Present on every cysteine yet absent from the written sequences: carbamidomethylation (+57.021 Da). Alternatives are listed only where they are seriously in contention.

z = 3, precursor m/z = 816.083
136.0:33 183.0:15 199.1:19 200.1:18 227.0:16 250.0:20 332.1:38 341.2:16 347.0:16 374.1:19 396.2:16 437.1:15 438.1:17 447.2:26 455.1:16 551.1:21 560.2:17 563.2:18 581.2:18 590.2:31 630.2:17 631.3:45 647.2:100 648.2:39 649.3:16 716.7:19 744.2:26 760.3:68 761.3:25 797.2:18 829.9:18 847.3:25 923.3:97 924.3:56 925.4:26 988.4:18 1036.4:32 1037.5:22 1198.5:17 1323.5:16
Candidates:
  AQNGPSIELVDGQTIYIGTWQR	90%
PTMs: none; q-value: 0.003; Protein's organism: Trichodesmium erythraeum; Observed mass: 2445.227 Da
Matched peaks: imm(Y) (136.0); b2-NH3 (183.0); b11++ (563.2); y4 (590.2); y5-NH3 (630.2); y5 (647.2); y5 isotope (648.2); y6 (760.3); y6 isotope (761.3); b8 (797.2); y7 (923.3); y7 isotope (924.3); y8 (1036.4); y8 isotope (1037.5)

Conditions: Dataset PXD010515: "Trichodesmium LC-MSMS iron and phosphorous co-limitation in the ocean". Species sampled: Trichodesmium erythraeum IMS101. Recorded for this sample: strain: IMS101. Proteins were digested with trypsin. The mass spectrometer used for acquisition was Orbitrap Fusion. Fragment masses are of low resolution, good to about 0.5 m/z.